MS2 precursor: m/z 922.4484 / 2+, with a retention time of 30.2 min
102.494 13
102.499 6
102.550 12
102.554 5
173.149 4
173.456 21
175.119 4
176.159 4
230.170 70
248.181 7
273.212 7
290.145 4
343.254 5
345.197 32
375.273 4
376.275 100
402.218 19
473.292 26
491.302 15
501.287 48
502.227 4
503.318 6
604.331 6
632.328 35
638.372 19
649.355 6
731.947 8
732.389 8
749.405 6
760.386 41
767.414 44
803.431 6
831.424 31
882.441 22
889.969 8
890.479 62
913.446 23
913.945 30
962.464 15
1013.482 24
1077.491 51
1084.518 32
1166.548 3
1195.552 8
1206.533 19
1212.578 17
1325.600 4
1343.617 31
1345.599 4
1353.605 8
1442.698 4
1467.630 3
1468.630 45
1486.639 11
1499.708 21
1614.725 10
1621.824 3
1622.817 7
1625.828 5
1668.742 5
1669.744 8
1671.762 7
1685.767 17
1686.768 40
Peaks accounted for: 230.170: whole tag, 345.197: b1, 376.275: y1, 402.218: b2, 473.292: a3, 491.302: y2, 501.287: b3, 604.331: a4, 632.328: b4, 638.372: y3, 732.389: a5, 749.405: y4-18, 760.386: b5, 767.414: y4, 803.431: a6, 831.424: b6, 882.441: y5, 913.446: precursor-18^2, 913.945: precursor-17^2, 962.464: b7, 1013.482: y6, 1077.491: b8, 1084.518: y7, 1195.552: y8-17, 1206.533: b9, 1212.578: y8, 1325.600: y9-18, 1343.617: y9, 1353.605: b10, 1442.698: y10, 1468.630: b11, 1499.708: y11
Peptide call: (+229.16)-DGVMQAMDEFDK(+229.16)
Chance of being right: 0.99
Modifications: a TMT 6/10/11-plex tag on the N-terminus and a TMT 6/10/11-plex tag on K12
Elemental formula: C73[13C]8H128N16[15N]2O26S2
Theoretical neutral mass: 1842.8898 Da
Mass error: -4.1 ppm
Matched intensity: 73%
From protein: Ciliary microtubule inner protein 2A (CIMIP2A, Q6J272)
Residues: 236-247

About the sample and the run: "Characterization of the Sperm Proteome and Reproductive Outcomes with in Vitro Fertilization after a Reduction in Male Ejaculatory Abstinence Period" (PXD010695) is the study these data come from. Species of origin: Homo sapiens. Conditions of this sample: material: sperm from semen; clinical group: normal. The protease here was trypsin. Fragmentation: HCD; instrument: Orbitrap Fusion.